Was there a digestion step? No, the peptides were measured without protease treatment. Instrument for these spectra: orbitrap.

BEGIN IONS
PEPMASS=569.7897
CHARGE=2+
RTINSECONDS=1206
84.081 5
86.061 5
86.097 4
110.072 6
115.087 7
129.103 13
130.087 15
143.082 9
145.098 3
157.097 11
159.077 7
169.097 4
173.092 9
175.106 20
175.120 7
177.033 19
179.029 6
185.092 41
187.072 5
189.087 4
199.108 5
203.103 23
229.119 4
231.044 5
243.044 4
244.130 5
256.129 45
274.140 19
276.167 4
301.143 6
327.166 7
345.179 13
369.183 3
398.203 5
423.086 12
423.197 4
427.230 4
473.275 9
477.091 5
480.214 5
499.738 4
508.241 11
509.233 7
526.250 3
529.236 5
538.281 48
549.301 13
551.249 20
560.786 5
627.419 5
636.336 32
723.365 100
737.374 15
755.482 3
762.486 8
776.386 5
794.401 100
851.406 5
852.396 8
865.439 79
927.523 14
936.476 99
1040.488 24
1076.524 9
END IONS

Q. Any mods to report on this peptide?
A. No, none to report.

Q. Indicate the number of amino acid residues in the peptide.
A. Its length is 12 residues.

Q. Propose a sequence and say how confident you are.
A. TTAAASSSSVTR
Posterior probability: 0.99
Competing matches: nothing close

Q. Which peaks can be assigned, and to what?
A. 175.120 (y(1) +R); 276.167 (y(2) +T); 549.301 (y(5) +SSV); 636.336 (y(6) +S); 723.365 (y(7) +S); 794.401 (y(8) +A); 865.439 (y(9) +A); 936.476 (y(10) +A); 203.103 (b(2) +TT); 274.140 (b(3) +A); 345.179 (b(4) +A); 776.386 (y(8)-H2O); 185.092 (b(2)-H2O); 256.129 (b(3)-H2O); 327.166 (b(4)-H2O); 398.203 (b(5)-H2O); 175.106 (a(2)); 560.786 (parent-H2O++); 115.087 (int. AA-CO); 143.082 (int. AA); 145.098 (int. TA-CO); 159.077 (int. AS); 173.092 (int. TA); 244.130 (int. TAA)

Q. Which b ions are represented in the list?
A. b2, b3 and b4.

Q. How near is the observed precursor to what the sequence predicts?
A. That is an error of +2.0 ppm, since the calculated m/z is 569.7886.

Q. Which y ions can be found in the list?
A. y1, y2, y5, y6, y7, y8, y9 and y10.